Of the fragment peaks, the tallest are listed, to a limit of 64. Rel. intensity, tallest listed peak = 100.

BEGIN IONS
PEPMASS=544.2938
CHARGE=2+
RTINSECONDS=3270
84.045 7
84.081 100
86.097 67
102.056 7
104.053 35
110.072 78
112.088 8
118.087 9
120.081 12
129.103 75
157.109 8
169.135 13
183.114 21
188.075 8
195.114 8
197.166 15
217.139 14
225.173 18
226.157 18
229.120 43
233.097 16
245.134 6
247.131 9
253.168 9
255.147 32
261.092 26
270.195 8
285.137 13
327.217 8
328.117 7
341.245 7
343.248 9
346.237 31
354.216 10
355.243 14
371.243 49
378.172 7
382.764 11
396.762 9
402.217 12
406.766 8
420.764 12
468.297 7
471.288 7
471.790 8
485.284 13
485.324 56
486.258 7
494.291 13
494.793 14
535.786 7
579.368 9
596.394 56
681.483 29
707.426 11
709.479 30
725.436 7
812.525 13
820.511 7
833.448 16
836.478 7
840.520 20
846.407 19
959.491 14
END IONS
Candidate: KIEDTVFHV, 0.99
Elemental formula: C50H78N12O15
Error: +1.9 ppm
Matched intensity: 31%
Observed mass: 1086.573 Da
Order not shown by the fragments: E3-D4, T5-V6
Peak identities: 118.087: y1, 255.147: y2, 402.217: y3, 846.407: y7, 959.491: y8, 486.258: b4, 833.448: b7, 535.786: p-NH3^2, 84.045: immonium E-H2O, 84.081: immonium K-NH3, 86.097: immonium L/I, 102.056: immonium E, 110.072: immonium H, 120.081: immonium F
Probably mixed in: RLTPKLMEV [z=2] - 247.131: y2, 270.195: b2, 371.243: b3, 378.172: y3, 468.297: b4, 596.394: b5, 709.479: b6, 840.520: b7

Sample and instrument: The sample was taken from Homo sapiens. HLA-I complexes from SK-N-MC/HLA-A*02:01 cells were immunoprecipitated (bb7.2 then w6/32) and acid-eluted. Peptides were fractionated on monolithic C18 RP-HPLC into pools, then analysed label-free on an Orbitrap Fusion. Experimental condition: run type: fraction series; strain: SK-N-MC expressing HLA-A*02:01; material: cells; health: Ewing sarcoma; treatment: interferon gamma; dose: 100 IU/mL; time: 24 h; extract: HLA class I peptides (bb7.2 immunoprecipitation); fraction: 1. Protease: none. Mass spectrometer: Orbitrap Fusion. Fragmentation method: HCD.